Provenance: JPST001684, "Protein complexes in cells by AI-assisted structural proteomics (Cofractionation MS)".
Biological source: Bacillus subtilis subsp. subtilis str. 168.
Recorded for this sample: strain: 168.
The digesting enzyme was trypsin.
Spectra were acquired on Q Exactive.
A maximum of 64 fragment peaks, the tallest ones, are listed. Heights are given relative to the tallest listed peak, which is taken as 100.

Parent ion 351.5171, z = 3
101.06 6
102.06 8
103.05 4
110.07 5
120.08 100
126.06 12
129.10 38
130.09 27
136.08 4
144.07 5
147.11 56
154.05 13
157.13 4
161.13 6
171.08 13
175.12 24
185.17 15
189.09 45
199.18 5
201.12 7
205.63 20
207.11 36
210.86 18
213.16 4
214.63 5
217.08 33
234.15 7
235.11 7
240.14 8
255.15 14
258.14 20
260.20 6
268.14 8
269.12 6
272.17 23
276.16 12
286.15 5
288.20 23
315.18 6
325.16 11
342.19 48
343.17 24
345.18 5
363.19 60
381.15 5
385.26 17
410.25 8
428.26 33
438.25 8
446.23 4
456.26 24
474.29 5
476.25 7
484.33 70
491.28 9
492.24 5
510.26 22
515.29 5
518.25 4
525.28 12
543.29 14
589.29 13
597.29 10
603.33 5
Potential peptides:
  ERGISFSEK	0.99
Mods: none; Formula: C45H73N13O16; Calculated monoisotopic mass: 1051.5298 Da; Precursor error: -0.3 ppm; From protein: D-3-phosphoglycerate dehydrogenase (serA, P35136); Protein's organism: Bacillus subtilis
Fragment ions: 102.06 a1, 120.08 immonium F, 129.10 y1-18, 130.09 y1-17, 147.11 y1, 189.09 int(SE-28), 201.12 int(IS), 207.11 int(SF-28), 217.08 int(SE), 235.11 int(SF), 258.14 y2-18, 268.14 b2-18, 269.12 b2-17, 276.16 y2, 286.15 b2, 315.18 a3, 325.16 b3-18, 343.17 b3, 345.18 y3-18, 363.19 y3, 428.26 a4, 438.25 b4-18, 456.26 b4, 492.24 y4-18, 510.26 y4, 515.29 a5, 525.28 b5-18, 543.29 b5, 597.29 y5